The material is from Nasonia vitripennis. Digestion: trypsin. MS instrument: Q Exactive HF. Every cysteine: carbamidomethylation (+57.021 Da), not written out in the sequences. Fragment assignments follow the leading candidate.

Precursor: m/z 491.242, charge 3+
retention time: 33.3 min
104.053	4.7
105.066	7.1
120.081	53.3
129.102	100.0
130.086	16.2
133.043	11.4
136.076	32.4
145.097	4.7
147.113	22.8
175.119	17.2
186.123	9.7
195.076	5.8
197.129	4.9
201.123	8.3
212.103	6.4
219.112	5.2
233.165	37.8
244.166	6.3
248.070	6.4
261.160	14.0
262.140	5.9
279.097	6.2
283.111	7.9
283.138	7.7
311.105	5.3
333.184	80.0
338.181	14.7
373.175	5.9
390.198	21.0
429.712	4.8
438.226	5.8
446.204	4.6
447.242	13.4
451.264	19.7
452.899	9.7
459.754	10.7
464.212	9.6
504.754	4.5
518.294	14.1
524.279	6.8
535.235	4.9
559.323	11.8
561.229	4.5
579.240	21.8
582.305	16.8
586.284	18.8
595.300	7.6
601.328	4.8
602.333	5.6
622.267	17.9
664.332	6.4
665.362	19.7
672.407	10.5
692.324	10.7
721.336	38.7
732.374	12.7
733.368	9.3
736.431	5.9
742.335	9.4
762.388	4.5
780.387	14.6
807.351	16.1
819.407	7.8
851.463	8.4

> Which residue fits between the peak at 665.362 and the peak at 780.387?
A gap of 115.025 fits aspartate (D), residue mass 115.027.

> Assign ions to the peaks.
y1 +K (147.113) | y3 +NE (390.198) | y4 +K (518.294) | y5 +F (665.362) | y5^2 (333.184) | y6 +D (780.387) | y7^2 +L (447.242) | y8^2 +D (504.754) | y9^2 +Y (586.284) | y11^3 +GK (452.899) | b4 (464.212) | b5 +D (579.240) | b6 +L (692.324) | b7 +D (807.351) | y1-H2O (129.102) | y1-NH3 (130.086) | y3-NH3 (373.175) | b3-H2O (283.138) | b4-H2O (446.204) | b5-H2O (561.229) | a6 (664.332) | internal GK (186.123) | internal YD (279.097) | imm(F) (120.081) | imm(Y) (136.076)

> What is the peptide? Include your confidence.
N(+0.98)GKYDLDFKNEK
Conf.: very high